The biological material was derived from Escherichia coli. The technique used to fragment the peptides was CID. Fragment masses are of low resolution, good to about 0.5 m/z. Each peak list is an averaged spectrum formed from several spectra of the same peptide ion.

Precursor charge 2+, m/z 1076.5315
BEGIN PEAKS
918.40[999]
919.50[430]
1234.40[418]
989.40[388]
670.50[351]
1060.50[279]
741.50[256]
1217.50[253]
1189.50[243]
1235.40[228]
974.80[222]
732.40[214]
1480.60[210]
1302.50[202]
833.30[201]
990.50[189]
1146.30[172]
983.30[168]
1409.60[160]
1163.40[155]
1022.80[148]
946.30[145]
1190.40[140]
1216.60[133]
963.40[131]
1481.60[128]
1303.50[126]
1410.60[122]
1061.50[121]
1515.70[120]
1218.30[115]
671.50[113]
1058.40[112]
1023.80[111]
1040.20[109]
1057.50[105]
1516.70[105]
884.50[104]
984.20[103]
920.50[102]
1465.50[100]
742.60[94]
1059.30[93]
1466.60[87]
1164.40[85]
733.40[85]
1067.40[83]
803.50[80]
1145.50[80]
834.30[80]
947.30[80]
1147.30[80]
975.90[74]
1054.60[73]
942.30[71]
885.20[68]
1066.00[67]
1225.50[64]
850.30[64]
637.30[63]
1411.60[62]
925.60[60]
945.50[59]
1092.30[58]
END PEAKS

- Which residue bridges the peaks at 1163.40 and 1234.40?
  Taking the difference yields 71.00, in agreement with alanine (A), residue mass 71.04.

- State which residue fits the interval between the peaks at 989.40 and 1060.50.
  A residue mass of 71.04, that of alanine (A), matches the observed gap of 71.10.

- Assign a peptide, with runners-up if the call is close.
  1. QVSGDEAYLEAAPLAELHAPA	secure, 99%

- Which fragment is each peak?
  637.30 y6, 833.30 b8-NH3 or y16++, 850.30 b8, 918.40 y9, 919.50 y9 iso1, 945.50 b9-H2O, 946.30 b9-NH3, 947.30 b9-NH3 iso1, 963.40 b9, 989.40 y10, 990.50 y10 iso1, 1060.50 y11, 1061.50 y11 iso1, 1067.40 p-H2O++, 1092.30 b10, 1145.50 b11-H2O, 1146.30 b11-NH3, 1147.30 b11-NH3 iso1, 1163.40 b11, 1164.40 b11 iso1, 1189.50 y12, 1190.40 y12 iso1, 1217.50 b12-NH3, 1218.30 b12-NH3 iso1, 1234.40 b12, 1235.40 b12 iso1, 1302.50 y13, 1303.50 y13 iso1, 1515.70 b15, 1516.70 b15 iso1

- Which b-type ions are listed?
  b8, b9, b10, b11, b12 and b15.

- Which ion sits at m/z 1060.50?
  It is y11 at m/z 1060.50: the last 11 residues (AAPLAELHAPA), charge 1+.

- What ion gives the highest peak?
  For m/z 918.40, the assignment is y9: the last 9 residues (PLAELHAPA), charge 1+.